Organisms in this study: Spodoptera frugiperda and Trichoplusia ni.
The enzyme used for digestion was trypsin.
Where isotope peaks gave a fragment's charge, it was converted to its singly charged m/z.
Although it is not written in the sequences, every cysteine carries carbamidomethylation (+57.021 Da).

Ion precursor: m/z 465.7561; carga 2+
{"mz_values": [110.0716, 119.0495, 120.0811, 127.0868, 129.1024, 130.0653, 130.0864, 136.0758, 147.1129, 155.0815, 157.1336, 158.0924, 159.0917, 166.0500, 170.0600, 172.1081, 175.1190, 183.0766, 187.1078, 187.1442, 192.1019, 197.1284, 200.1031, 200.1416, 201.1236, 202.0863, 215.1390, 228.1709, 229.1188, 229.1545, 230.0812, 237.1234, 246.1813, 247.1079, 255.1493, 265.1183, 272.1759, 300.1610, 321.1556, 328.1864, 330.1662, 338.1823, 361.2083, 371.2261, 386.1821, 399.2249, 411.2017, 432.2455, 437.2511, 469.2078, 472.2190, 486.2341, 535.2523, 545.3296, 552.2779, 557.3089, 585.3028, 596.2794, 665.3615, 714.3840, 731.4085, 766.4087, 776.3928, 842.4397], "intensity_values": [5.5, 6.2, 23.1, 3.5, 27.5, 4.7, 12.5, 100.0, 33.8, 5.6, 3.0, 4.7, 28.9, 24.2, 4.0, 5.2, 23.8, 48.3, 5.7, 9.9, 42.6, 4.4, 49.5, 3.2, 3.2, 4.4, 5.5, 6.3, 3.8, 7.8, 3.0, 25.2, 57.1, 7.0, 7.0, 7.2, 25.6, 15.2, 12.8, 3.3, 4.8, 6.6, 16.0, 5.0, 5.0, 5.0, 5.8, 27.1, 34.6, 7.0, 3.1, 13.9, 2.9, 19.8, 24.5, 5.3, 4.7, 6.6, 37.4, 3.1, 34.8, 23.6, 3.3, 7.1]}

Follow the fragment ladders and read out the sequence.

The neutral mass calculated from the precursor m/z 465.7561 and charge 2+ is 929.498 Da.

Reading from the C-terminal end, the y series starts at water plus a proton (19.018):
y1 147.1129: +128.0951 = K
y2 246.1813: +99.0684 = V
y3 361.2083: +115.0270 = D
y4 432.2455: +71.0372 = A
y5 545.3296: +113.0841 = L/I
y6 731.4085: +186.0789 = W
Taking the last y ion from MH+ leaves 199.10 = tentatively A + Q, order unknown

The b ladder begins at 1.007 (a proton) and is read from the N-terminus:
b2 200.1031: +199.0958 = tentatively A + Q, order unknown
b3 386.1821: +186.0790 = W

Sequence with mass gaps: <199.0958>WLADVK. Read L as L or I.

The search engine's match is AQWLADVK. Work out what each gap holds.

AQ accounts for the 199.0958 gap (calc. 199.096).
The whole peptide comes to 929.497 Da, against 929.498 measured.

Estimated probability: 0.99
Interpreted peaks:
ion	m/z
y1 +K	147.1129
y2 +V	246.1813
y3 +D	361.2083
y4 +A	432.2455
y5 +L	545.3296
y6 +W	731.4085
b2 +AQ	200.1031
b3 +W	386.1821
y1-H2O	129.1024
y1-NH3	130.0864
y2-H2O	228.1709
y2-NH3	229.1545
y6-NH3	714.3840
y7-NH3	842.4397
b2-NH3	183.0766
a2	172.1081
int(LADV)	399.2249
int(WLAD)	486.2341
imm. W	159.0917